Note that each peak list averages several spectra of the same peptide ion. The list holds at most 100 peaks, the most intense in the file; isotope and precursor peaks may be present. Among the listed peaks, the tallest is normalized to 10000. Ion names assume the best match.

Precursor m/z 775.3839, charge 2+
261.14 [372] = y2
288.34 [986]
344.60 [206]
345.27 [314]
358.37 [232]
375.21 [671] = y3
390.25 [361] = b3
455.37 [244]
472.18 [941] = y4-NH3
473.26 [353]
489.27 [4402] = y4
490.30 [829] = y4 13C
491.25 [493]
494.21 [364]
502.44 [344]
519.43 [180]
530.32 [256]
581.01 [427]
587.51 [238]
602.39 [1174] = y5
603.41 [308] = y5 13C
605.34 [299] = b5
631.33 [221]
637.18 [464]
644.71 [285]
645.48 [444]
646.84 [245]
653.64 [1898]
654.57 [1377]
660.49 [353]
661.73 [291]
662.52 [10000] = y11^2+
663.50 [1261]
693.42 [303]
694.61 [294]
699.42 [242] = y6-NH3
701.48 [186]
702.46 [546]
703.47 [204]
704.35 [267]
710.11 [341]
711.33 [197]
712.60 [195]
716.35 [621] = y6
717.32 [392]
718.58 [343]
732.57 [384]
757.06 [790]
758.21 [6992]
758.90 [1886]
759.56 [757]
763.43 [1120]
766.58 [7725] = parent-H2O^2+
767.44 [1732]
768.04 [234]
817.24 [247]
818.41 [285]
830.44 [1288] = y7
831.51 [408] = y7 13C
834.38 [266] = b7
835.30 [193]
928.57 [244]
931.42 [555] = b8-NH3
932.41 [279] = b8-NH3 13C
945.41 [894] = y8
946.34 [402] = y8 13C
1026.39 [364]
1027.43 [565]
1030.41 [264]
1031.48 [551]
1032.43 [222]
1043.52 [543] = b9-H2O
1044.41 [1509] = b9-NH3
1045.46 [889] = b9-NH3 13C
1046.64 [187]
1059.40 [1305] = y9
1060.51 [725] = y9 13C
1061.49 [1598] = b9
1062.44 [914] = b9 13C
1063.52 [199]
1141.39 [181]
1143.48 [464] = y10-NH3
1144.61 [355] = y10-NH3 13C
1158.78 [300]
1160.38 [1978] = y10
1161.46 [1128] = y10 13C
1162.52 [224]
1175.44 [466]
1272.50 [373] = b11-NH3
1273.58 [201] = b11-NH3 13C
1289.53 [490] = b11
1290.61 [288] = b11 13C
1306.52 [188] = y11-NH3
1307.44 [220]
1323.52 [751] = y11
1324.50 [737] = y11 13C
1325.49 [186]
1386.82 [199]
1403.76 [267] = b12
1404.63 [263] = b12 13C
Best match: LIYTNDNNINNNK
Reliability: 99%
Calculated mass: 1548.7532 Da | Cleavages seen: 11 of 12

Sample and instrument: The material is from Plasmodium falciparum. Fragmentation mode: CID. MS2 resolution: low (0.5 m/z tolerance).